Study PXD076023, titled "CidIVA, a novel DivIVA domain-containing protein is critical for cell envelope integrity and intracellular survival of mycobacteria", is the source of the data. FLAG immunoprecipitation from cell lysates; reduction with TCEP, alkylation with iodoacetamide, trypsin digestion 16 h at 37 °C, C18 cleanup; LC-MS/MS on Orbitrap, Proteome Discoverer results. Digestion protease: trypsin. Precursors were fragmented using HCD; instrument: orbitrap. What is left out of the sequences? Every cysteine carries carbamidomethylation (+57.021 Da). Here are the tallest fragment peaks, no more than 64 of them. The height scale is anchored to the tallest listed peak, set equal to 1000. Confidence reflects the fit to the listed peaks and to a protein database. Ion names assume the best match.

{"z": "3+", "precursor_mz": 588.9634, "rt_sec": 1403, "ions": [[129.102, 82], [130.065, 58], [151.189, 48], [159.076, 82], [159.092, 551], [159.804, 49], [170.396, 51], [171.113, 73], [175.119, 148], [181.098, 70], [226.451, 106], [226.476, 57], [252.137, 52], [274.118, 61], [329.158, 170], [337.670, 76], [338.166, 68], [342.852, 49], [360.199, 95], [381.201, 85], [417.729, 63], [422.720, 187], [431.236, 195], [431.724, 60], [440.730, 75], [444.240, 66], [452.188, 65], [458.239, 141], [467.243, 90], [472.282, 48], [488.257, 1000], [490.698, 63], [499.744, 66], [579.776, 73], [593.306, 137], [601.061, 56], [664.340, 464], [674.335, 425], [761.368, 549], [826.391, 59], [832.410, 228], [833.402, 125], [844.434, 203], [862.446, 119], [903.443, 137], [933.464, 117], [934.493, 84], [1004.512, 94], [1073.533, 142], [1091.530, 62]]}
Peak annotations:
mz,ion
159.076,int. AS
159.092,immonium W
175.119,y1
274.118,int. SW
329.158,y6-17(2+)
337.670,y6(2+)
360.199,y3
381.201,b8(2+)
422.720,b9-18(2+)
431.236,y4
431.724,b9(2+)
458.239,b10-18(2+)
467.243,b10(2+)
488.257,y5
593.306,b6
664.340,b7
674.335,y6
761.368,y7
826.391,y17(2+)
832.410,y8
844.434,b9-18
862.446,b9
903.443,y9
1004.512,b11
1073.533,b12-18
Top candidate: LVHGGEAPTAASWGAANR
Assignment confidence: very high
PTMs: none
Calculated mass: 1763.8703 Da
Share of listed intensity explained: 76%
Bond coverage: 12 of 17
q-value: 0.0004
Precursor neutral mass: 1763.868 Da
Order not fixed by the main ion series: V2-E6, A16-N17